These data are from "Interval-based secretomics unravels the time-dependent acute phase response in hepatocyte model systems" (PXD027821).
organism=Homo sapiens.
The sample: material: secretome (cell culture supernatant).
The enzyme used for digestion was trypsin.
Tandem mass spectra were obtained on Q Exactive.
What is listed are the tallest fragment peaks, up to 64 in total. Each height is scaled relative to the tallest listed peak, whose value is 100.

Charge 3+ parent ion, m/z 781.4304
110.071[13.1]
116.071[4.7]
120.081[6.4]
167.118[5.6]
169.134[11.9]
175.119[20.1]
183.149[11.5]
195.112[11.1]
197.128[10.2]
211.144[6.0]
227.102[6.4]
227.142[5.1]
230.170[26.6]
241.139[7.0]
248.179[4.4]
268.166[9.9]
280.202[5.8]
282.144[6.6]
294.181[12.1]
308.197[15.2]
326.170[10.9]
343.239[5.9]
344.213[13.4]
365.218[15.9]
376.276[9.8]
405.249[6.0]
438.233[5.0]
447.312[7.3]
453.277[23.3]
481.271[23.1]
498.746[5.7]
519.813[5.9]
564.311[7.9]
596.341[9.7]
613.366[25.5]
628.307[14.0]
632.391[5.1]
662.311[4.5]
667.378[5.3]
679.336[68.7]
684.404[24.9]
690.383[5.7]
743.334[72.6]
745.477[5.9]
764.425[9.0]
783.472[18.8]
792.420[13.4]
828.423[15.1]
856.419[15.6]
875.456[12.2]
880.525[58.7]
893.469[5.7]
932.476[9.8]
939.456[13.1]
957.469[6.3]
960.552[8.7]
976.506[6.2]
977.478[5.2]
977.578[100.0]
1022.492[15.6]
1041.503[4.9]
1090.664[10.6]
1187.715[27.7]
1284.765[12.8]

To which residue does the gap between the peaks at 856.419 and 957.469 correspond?
Gap: 101.050 | Match: threonine (T) | Residue mass: 101.048

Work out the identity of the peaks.
175.119 -> y1 +R; 613.366 -> y5; 684.404 -> y6 +A; 783.472 -> y7 +V; 880.525 -> y8 +P; 977.578 -> y9 +P; 1090.664 -> y10 +L; 1187.715 -> y11 +P; 1284.765 -> y12 +P; 344.213 -> b1 +(tmt)-N; 481.271 -> b2 +H; 241.139 -> b2++; 628.307 -> b3 +M(ox); 743.334 -> b4 +D; 856.419 -> b5 +I; 957.469 -> b6 +T; 596.341 -> y5-NH3; 667.378 -> y6-NH3; 960.552 -> y9-NH3; 564.311 -> b3-CH4SO; 679.336 -> b4-CH4SO; 792.420 -> b5-CH4SO; 893.469 -> b6-CH4SO; 939.456 -> b6-H2O; 453.277 -> a2; 828.423 -> a5; 167.118 -> PP-CO internal; 169.134 -> PV-CO internal; 183.149 -> PL-CO internal; 195.112 -> PP internal; 197.128 -> PV internal; 211.144 -> PL internal; 227.102 -> PE internal; 268.166 -> PVA internal; 294.181 -> PPV internal; 308.197 -> PPL internal; 326.170 -> PEV internal; 365.218 -> PPVA internal; 405.249 -> PPLP internal; 110.071 -> H immonium; 230.170 -> cleaved tag

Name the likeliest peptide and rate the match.
1) (tmt)-NHM(ox)DITTPPLPPVAPEVLR, 0.99